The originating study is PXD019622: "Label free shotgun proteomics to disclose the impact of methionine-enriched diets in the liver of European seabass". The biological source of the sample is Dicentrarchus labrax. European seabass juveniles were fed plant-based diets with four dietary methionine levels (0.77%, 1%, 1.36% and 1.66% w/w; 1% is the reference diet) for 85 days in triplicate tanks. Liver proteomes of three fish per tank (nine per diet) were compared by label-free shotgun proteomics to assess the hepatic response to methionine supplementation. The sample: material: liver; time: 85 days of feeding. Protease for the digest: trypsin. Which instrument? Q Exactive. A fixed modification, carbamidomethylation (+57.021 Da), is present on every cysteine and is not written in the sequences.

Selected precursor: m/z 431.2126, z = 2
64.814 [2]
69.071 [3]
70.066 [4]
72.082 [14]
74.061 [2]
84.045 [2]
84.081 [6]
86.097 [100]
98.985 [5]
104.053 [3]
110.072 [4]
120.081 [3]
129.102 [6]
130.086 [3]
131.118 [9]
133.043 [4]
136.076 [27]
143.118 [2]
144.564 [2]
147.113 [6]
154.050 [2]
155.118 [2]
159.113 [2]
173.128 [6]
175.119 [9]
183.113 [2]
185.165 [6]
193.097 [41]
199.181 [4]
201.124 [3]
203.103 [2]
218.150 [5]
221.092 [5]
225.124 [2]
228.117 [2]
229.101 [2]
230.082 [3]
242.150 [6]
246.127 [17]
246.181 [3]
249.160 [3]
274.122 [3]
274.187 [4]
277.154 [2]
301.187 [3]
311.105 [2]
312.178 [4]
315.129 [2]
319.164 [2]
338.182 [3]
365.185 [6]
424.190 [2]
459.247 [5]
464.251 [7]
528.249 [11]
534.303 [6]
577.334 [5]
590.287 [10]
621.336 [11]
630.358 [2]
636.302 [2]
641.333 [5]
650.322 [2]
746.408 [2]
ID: GYIYM[+15.9949]AK
Certainty: 99%
Alternative assignments: none
PTMs: oxidation on M5 | Elemental formula: C40H60N8O11S | Calculated mass: 860.4102 Da | Share of listed intensity explained: 58% | Backbone bonds with an ion: 5 of 6 | Precursor neutral mass: 860.411 Da | Stretches of unproven order: G1-Y2
Annotated peaks:
64.814 [2] ?
69.071 [3] ?
70.066 [4] ?
72.082 [14] ?
74.061 [2] ?
84.045 [2] ?
84.081 [6] immonium K-NH3
86.097 [100] immonium L/I
98.985 [5] ?
104.053 [3] immonium M
110.072 [4] ?
120.081 [3] ?
129.102 [6] y1-H2O
130.086 [3] y1-NH3
131.118 [9] ?
133.043 [4] ?
136.076 [27] immonium Y
143.118 [2] ?
144.564 [2] ?
147.113 [6] y1
154.050 [2] ?
155.118 [2] ?
159.113 [2] ?
173.128 [6] ?
175.119 [9] ?
183.113 [2] ?
185.165 [6] ?
193.097 [41] a2
199.181 [4] ?
201.124 [3] y2-NH3
203.103 [2] ?
218.150 [5] y2
221.092 [5] b2
225.124 [2] ?
228.117 [2] ?
229.101 [2] ?
230.082 [3] ?
242.150 [6] ?
246.127 [17] ?
246.181 [3] ?
249.160 [3] int YI-CO
274.122 [3] ?
274.187 [4] ?
277.154 [2] int YI
301.187 [3] y3-CH4SO
311.105 [2] int YM[+15.9949]
312.178 [4] ?
315.129 [2] ?
319.164 [2] ?
338.182 [3] ?
365.185 [6] y3
424.190 [2] int IYM[+15.9949]
459.247 [5] ?
464.251 [7] y4-CH4SO
528.249 [11] y4
534.303 [6] ?
577.334 [5] y5-CH4SO
590.287 [10] ?
621.336 [11] ?
630.358 [2] ?
636.302 [2] ?
641.333 [5] y5
650.322 [2] ?
746.408 [2] ?